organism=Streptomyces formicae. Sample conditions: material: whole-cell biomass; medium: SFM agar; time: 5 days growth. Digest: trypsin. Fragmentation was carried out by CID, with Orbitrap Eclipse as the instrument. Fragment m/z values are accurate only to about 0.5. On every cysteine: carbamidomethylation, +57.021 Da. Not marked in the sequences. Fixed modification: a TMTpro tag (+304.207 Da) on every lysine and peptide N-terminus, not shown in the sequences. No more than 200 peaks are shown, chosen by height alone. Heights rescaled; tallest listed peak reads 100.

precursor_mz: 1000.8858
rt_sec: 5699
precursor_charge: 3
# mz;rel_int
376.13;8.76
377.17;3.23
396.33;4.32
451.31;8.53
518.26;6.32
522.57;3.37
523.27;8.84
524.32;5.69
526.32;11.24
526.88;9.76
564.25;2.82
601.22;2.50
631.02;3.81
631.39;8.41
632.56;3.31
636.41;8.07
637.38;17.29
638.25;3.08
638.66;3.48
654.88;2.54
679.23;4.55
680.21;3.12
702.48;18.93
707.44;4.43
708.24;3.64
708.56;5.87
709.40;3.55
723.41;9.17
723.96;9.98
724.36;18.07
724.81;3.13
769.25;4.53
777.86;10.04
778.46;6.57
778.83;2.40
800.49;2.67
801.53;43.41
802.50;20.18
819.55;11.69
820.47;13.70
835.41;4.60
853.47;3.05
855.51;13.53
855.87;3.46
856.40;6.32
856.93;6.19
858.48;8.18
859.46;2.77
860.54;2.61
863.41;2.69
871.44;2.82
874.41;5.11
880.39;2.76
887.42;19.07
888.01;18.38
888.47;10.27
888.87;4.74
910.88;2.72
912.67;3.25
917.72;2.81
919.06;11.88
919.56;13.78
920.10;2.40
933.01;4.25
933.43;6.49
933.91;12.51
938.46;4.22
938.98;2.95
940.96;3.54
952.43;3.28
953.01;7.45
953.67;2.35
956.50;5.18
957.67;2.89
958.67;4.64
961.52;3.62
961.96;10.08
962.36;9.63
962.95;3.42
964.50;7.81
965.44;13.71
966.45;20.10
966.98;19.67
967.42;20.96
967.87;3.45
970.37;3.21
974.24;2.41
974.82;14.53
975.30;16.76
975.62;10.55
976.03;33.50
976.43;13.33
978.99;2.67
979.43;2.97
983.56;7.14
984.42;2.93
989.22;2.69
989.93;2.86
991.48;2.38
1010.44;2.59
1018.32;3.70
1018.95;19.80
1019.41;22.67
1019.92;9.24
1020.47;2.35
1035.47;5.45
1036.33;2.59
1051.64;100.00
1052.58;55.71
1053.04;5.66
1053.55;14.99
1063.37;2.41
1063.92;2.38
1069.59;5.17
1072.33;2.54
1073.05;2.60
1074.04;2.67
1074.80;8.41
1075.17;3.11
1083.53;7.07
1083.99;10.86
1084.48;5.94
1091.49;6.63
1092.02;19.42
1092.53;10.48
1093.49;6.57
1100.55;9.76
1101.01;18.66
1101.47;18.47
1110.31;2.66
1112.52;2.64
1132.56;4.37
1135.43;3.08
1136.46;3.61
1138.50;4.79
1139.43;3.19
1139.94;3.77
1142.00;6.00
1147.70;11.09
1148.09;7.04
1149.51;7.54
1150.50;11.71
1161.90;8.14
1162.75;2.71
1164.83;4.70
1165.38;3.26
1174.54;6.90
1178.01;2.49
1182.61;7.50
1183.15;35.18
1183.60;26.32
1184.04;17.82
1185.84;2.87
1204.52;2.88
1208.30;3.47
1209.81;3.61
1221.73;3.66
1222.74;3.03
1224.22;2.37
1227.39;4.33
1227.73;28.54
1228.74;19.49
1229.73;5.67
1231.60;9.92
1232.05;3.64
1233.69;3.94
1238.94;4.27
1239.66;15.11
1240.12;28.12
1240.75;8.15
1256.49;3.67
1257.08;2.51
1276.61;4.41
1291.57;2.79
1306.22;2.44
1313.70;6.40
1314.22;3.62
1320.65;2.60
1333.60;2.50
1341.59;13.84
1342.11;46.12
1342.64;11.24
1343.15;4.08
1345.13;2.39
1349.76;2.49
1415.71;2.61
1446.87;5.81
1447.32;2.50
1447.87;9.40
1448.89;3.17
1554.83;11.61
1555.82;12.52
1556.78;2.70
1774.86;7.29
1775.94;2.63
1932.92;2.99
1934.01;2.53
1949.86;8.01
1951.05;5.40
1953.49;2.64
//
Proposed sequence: AAAIAVGPNGTPDDPQGIPVFAWK
Estimated confidence: firm
Lower-ranked matches: none
Backbone bonds with an ion: 16 of 23 | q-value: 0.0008 | Protein match: Adenosylhomocysteinase (ahcY, A0A291Q9P7) | Position in protein: 91-114 | Organism: Streptomyces formicae | Peptide ends: one end was not made by the enzyme | Order not shown by the fragments: P8-N9, G10-T11, P12-D14, P19-V20, F21-A22
Matched peaks:
451.31	y1
637.38	y2
855.51	y4
1051.64	y6
1221.73	y8
1349.76	y9
1446.87	y10
723.96	y10++
887.42	y13++
1101.01	y18++
1150.50	y19++
376.13	b1
518.26	b3
631.39	b4
702.48	b5
801.53	b6
858.48	b7
1069.59	b9
1227.73	b11
1554.83	b14
777.86	b14++
919.06	b17++
966.45	y15++ or b18-H2O++
377.17	b1 iso1
632.56	b4 iso1
638.25	y2 iso1
802.50	b6 iso1
859.46	b7 iso1
1052.58	y6 iso1
1222.74	y8 iso1
1228.74	b11 iso1
1555.82	b14 iso1